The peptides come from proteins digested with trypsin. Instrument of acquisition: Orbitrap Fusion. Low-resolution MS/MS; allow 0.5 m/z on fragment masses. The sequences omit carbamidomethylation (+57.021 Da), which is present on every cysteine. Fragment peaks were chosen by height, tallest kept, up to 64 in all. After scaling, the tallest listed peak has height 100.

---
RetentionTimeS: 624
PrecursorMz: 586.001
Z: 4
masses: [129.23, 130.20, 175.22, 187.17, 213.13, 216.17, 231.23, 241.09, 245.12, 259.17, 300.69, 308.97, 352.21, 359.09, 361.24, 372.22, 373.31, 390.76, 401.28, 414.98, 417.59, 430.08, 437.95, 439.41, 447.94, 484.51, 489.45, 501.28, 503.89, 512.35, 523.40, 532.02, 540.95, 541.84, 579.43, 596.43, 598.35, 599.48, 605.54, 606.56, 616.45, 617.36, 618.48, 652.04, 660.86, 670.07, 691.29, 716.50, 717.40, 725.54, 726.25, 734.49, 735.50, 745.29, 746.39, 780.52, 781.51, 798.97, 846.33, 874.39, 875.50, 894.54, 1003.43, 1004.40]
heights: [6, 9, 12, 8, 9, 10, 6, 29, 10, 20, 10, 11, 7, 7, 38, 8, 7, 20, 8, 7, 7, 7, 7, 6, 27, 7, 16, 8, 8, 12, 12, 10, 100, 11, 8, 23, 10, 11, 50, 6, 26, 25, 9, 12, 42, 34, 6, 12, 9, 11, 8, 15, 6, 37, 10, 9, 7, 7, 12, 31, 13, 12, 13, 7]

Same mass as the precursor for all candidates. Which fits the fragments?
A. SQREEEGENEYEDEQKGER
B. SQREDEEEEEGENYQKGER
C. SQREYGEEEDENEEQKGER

B fits best. The number of matched b and y ions is 12 for A, 27 for B and 15 for C.

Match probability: 0.99
Marked peaks: y1 = 175.22; b2 = 216.17; y3 = 361.24; b3 = 372.22; y6++ = 390.76; b7++ = 437.95; y7++ = 447.94; y4 = 489.45; b4 = 501.28; y8++ = 512.35; y9++ = 540.95; y10-H2O++ = 596.43; b5-H2O = 598.35; y10++ = 605.54; b5 = 616.45; y5 = 617.36; y5 iso1 = 618.48; y11-H2O++ or b16+++ = 660.86; y11++ = 670.07; y12-H2O++ = 725.54; y12++ = 734.49; b6 = 745.29; b6 iso1 = 746.39; y6 = 780.52; y13++ = 798.97; b7 = 874.39; b7 iso1 = 875.50; y7 = 894.54; b8 = 1003.43; b8 iso1 = 1004.40